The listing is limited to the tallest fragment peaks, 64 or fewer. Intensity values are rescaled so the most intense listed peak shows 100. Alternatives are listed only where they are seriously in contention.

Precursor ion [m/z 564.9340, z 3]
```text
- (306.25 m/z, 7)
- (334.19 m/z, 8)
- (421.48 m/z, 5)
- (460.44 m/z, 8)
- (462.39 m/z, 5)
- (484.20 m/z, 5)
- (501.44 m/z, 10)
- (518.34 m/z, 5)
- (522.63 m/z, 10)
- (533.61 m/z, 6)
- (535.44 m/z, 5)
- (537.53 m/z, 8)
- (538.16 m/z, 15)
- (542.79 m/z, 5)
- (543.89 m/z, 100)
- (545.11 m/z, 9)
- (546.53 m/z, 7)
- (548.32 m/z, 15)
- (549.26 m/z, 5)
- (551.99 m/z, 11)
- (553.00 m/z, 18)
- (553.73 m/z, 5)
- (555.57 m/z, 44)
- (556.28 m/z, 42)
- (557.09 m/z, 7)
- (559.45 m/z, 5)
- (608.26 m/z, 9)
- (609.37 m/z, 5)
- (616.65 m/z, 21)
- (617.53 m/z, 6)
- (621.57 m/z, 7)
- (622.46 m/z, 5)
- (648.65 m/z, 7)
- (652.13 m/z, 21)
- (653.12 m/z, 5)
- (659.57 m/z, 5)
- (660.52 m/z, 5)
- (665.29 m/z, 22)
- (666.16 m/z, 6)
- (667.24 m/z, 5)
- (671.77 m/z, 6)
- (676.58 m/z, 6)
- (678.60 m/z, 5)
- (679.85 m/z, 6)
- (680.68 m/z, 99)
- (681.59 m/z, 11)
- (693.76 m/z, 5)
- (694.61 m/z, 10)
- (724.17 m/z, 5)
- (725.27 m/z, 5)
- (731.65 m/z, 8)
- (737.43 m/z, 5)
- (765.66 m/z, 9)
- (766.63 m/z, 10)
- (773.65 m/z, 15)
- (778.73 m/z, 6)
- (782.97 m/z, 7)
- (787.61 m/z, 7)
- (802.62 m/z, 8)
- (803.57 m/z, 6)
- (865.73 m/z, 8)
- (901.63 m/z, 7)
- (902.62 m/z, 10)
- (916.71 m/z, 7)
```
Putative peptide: M(+15.99)WGAFQDM(+15.99)PHLLSK, 0.99
Mods: oxidation on M1 and oxidation on M8 | Chemical formula: C76H113N19O21S2 | Monoisotopic mass: 1691.7800 Da | Error: +0.1 ppm | Explained intensity: 25% | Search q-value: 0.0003 | Protein match: Bet v I/Major latex protein domain-containing protein (SELMODRAFT_427605, D8T054) | Protein's organism: Selaginella moellendorffii | Residues the ladder does not order: M1-W2, D7-M8, P9-H10, L11-K14
Marked peaks: b2 at 334.19; y4 at 460.44; y9++ at 542.79; y10++ at 616.65; y11++ at 652.13; y12++ at 680.68; y6 at 694.61; b6 at 737.43; y13++ or b13++ at 773.65

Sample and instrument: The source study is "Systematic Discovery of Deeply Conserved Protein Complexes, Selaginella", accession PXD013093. The sample under study is from Selaginella moellendorffii. Experimental condition: run type: fraction series; material: green tissue; extract: native protein extract, size exclusion chromatography; fraction: SEC fraction 20. Digest: trypsin. Instrument = Orbitrap Fusion Lumos. Expect fragment mass errors of up to 0.5 m/z.